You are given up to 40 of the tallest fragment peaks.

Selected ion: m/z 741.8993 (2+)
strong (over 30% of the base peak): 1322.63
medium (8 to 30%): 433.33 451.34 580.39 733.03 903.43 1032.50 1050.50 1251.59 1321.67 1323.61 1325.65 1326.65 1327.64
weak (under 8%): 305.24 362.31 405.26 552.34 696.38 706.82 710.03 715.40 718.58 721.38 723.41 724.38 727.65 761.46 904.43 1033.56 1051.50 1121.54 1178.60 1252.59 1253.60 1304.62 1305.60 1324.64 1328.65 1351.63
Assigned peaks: y1 +K(tmtpro) (451.34); y5 (1050.50); y6 +A (1121.54); b1 +(tmtpro)-G (362.31); b2 +A (433.33); b6 (1032.50); y3-NH3 (723.41); a2 (405.26); a3 (552.34); a4 (715.40); y2 or b3 (580.39); y4 or b5 (903.43); parent-H2O++ (733.03); y5 isotope (1051.50)
Likeliest peptide: (tmtpro)-GAFYC(cam)EK(tmtpro) (95%)
PTMs: a TMTpro tag on the N-terminus, carbamidomethylation on C5 and a TMTpro tag on K7 | Monoisotopic mass: 1481.7834 Da | Intensity explained: 35% | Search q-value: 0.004 | Protein match: Acid sphingomyelinase-like phosphodiesterase 3b (SMPDL3B, Q92485) | Position in protein: 173-179

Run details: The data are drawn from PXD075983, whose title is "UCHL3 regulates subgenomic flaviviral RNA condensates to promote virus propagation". This sample is of Homo sapiens origin. Experimental condition: strain: HEK293; material: streptavidin pulldown of cell lysate; extract: biotinylated proteins (BASU proximity labelling, streptavidin enrichment); mixed conditions: ZIKV sfRNA-BoxB or control RNA motif, Zika virus or mock infection. The protease here was trypsin. Instrument and fragmentation method: Q Exactive HF, CID. Fragment m/z values are accurate only to about 0.5.